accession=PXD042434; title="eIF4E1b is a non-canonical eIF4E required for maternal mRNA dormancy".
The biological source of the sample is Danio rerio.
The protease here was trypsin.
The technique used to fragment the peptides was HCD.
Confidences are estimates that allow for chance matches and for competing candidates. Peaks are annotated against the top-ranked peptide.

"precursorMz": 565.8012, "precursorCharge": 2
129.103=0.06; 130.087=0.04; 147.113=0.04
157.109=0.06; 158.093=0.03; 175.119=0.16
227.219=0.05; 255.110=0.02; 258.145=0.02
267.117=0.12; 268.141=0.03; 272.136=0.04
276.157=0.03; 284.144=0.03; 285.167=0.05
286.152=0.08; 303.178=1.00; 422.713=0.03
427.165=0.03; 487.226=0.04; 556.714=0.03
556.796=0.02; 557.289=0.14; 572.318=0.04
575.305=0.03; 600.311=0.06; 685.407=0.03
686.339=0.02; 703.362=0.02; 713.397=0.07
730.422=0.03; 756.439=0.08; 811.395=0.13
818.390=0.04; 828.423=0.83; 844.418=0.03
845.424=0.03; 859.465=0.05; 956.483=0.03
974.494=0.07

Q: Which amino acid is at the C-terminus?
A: Arginine, written R.

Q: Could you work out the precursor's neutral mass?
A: By the relation M = (m/z − 1.00728) × 2, M is 1129.588 Da.

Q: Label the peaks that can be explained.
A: {"175.119": "y1 +R", "303.178": "y2 +Q", "859.465": "y7", "974.494": "y8 +D", "272.136": "b2 +RD", "487.226": "b4 +SQ", "600.311": "b5 +I", "713.397": "b6 +I", "828.423": "b7 +D", "956.483": "b8 +Q", "157.109": "y1-H2O", "158.093": "y1-NH3", "285.167": "y2-H2O", "286.152": "y2-NH3", "255.110": "b2-NH3", "811.395": "b7-NH3", "572.318": "a5", "556.796": "parent-H2O^2", "557.289": "parent-NH3^2"}

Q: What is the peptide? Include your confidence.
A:
- RDSQIIDQR - almost certain